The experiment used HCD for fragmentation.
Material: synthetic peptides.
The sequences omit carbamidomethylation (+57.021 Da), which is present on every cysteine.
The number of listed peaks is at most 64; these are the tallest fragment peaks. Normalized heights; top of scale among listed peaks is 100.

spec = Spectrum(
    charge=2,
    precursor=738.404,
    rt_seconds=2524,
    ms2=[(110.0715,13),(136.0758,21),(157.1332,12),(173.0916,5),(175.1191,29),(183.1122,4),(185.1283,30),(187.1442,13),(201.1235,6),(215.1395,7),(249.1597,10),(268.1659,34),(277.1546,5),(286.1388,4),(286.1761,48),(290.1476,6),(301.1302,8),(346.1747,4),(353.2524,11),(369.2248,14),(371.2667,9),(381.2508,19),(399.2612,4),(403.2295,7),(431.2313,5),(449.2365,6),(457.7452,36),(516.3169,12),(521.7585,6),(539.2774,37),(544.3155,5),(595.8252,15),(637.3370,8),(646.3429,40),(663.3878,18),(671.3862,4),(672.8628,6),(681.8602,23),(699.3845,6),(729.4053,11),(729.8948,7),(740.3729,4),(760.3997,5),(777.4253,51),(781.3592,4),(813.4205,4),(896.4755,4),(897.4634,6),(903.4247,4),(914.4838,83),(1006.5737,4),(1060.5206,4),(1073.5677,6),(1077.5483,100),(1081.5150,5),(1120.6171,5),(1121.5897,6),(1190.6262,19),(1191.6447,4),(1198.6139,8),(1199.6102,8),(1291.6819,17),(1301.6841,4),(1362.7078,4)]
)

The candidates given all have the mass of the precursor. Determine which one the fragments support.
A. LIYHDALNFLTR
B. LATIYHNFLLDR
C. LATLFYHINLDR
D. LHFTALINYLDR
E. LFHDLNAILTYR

Answer: B

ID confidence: 0.99
Identified fragments: 110.0715 imm(H), 136.0758 imm(Y), 157.1332 a2, 173.0916 AT internal, 175.1191 y1, 185.1283 b2, 187.1442 TI-CO internal, 215.1395 TI internal, 249.1597 IY-CO internal, 268.1659 b3-H2O, 277.1546 IY internal, 286.1761 b3, 290.1476 y2, 301.1302 YH internal, 371.2667 a4, 381.2508 b4-H2O, 399.2612 b4, 403.2295 y3, 449.2365 y7-NH3++, 457.7452 y7++, 516.3169 y4, 539.2774 y8++, 544.3155 b5-H2O, 595.8252 y9++, 637.3370 y10-H2O++, 646.3429 y10++, 663.3878 y5, 671.3862 a6, 672.8628 y11-H2O++, 681.8602 y11++, 699.3845 b6, 729.4053 parent-H2O++, 729.8948 parent-NH3++, 760.3997 y6-NH3, 777.4253 y6, 813.4205 b7, 896.4755 y7-H2O, 897.4634 y7-NH3, 914.4838 y7, 1060.5206 y8-NH3, 1073.5677 b9, 1077.5483 y8, 1190.6262 y9, 1291.6819 y10, 1301.6841 b11, 1362.7078 y11